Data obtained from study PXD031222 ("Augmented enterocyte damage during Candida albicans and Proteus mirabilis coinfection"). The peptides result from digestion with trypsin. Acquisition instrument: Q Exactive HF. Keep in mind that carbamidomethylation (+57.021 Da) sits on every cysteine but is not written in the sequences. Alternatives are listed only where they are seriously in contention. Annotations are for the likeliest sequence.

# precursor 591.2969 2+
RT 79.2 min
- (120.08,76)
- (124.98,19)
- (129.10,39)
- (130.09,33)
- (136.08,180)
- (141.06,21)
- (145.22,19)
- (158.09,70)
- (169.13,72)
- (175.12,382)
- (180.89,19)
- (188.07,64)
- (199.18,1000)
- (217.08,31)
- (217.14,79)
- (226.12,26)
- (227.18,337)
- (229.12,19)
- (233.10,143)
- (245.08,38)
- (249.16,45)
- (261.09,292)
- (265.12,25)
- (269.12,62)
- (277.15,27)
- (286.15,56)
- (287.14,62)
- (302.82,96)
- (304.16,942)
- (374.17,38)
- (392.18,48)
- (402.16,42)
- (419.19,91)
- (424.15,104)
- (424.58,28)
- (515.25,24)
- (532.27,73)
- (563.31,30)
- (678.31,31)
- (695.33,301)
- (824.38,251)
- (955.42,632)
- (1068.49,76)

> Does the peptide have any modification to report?
Nope.

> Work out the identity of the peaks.
ion	m/z
imm Y	136.08
y1-17	158.09
y1	175.12
a2	199.18
internal-DE-28	217.08
b2	227.18
internal-LD	229.12
internal-ME-28	233.10
internal-DE	245.08
internal-YL-28	249.16
internal-ME	261.09
internal-YL	277.15
y2-18	286.15
y2-17	287.14
y2	304.16
internal-IME	374.17
internal-YLD	392.18
y3-17	402.16
y3	419.19
internal-MEY	424.15
y4-17	515.25
y4	532.27
y5-17	678.31
y5	695.33
y6	824.38
y7	955.42
y8	1068.49

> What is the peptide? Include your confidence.
IIMEYLDER, probability 99%

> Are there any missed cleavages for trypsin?
The peptide contains none.

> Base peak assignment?
The peak at m/z 199.18 belongs to a2, i.e. the first 2 residues (II), charge 1+, minus CO.

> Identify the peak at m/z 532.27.
What appears at m/z 532.27 is y4, namely the last 4 residues (LDER), charge 1+.